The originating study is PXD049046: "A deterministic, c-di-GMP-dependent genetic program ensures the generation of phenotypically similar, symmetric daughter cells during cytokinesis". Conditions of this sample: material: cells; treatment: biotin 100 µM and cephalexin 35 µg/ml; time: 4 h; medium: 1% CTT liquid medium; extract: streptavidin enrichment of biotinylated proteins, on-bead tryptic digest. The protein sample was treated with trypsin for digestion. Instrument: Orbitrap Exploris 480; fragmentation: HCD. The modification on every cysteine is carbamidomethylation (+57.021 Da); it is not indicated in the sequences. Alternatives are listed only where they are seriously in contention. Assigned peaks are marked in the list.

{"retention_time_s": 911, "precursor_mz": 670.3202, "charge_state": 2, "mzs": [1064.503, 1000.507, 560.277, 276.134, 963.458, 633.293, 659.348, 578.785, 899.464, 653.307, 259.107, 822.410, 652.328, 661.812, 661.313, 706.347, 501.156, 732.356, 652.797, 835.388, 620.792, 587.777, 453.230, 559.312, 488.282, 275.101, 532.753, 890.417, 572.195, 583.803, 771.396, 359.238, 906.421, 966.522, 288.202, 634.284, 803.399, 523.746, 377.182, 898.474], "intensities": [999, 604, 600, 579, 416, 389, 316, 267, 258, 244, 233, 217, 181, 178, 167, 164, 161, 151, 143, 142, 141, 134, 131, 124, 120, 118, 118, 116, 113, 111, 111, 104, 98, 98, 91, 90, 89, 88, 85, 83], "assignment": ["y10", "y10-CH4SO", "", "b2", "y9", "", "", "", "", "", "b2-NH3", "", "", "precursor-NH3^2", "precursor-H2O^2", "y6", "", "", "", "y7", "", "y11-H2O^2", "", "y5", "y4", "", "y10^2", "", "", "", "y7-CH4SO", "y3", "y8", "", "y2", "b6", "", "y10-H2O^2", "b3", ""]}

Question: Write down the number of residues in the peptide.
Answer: 12 residues.

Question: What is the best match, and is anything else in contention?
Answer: FQTGAEM[+15.9949]AEALR
Probability correct: 0.99

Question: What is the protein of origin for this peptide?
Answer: Serine/threonine protein kinase (BHS09_36930, A0AAE6KWK6), residues 292 to 303 (other genes whose proteins hold it: 1).

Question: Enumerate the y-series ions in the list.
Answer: y2, y3, y4, y5, y6, y7, y8, y9 and y10.

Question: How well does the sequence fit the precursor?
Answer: Taking 670.3192 as the calculated m/z, the error equals +1.5 ppm.

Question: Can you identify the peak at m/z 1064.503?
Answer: m/z: 1064.503 | Ion: y10 | Description: the last 10 residues (TGAEMAEALR), charge 1+